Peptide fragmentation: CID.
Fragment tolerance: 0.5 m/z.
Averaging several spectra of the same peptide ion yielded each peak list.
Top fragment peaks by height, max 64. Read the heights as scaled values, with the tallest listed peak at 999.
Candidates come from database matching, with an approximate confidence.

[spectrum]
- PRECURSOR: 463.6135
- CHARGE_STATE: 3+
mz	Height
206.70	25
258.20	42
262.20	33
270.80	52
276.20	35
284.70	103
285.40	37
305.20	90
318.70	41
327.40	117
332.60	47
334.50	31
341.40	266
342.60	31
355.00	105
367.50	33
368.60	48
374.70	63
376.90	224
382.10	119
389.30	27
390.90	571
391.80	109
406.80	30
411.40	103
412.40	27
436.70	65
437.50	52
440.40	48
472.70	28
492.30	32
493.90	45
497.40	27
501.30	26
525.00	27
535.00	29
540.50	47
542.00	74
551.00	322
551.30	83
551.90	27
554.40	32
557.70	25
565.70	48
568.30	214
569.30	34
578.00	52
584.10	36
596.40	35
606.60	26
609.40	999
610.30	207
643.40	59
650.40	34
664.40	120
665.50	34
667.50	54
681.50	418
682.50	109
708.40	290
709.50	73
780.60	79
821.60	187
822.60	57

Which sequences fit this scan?
VRAIQLVYGLEK (99%)

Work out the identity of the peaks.
y2+ at 276.20, b5++ at 284.70, y5++ at 305.20, b3+ at 327.40, b6++ at 341.40, y6++ at 355.00, b7-H2O++ at 382.10, y3+ at 389.30, b7++ at 390.90, y7++ at 411.40, b4+ at 440.40, b5-NH3+ at 551.30, b5+ at 568.30, b5+ iso1 at 569.30, y5+ at 609.40, y5+ iso1 at 610.30, b6+ at 681.50, b6+ iso1 at 682.50, y6+ at 708.40, y6+ iso1 at 709.50, b7+ at 780.60, y7+ at 821.60, y7+ iso1 at 822.60

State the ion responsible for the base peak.
m/z 609.40 is y5+: the last 5 residues (YGLEK), charge 1+.

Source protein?
Probable anthranilate synthase component 1 (trp3, O94582), residues 395 to 406.

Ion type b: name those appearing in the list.
b3, b4, b5, b6 and b7.

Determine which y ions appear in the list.
y2, y3, y5, y6 and y7.